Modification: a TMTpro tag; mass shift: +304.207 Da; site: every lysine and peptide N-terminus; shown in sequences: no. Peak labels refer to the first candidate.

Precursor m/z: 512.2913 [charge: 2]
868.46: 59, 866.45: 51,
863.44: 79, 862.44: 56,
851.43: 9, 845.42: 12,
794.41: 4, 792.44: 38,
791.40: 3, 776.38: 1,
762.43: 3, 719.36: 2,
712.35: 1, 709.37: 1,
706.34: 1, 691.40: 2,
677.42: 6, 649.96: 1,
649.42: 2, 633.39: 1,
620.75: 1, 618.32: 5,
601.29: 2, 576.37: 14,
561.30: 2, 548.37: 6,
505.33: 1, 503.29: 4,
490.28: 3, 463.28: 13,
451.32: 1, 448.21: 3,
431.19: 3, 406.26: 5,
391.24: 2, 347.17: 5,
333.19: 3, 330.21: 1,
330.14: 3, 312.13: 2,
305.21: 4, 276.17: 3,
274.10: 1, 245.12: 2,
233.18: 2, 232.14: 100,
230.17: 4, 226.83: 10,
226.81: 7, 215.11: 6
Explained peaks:
232.14,y2
792.44,b5
576.37,b3
463.28,b2
215.11,y2-NH3
548.37,a3
677.42,b4
618.32,y6
406.26,b1
347.17,y3
503.29,prec-H2O^2+
305.21,whole tag
330.14,y3-NH3
448.21,y4
431.19,y4-NH3
561.30,y5
649.42,a4
601.29,y6-NH3
274.10,internal TDG
Rank 1: TGITDGR
Confidence in the match: 99%
Runners-up: -
Mods: only the fixed ones | Molecular formula: C36[13C]7H75N11[15N]2O15 | Monoisotopic mass: 1022.5681 Da | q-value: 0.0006 | Source protein: Probable macrolide-specific efflux protein (Bd0708, Q6MPY0) | Position in protein: 272-278 | Protein's organism: Bdellovibrio bacteriovorus | Measured neutral mass: 1022.568 Da | Order not shown by the fragments: G6-R7

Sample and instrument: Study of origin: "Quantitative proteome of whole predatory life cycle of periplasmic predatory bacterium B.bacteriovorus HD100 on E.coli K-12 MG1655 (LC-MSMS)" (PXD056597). The analysed material came from Bdellovibrio bacteriovorus HD100. Sample details: strain: HD100 and K-12 MG1655; material: cell pellet; genotype: wild type; medium: Ca/HEPES buffer. The protease used was trypsin. Spectra were acquired on Orbitrap Fusion Lumos.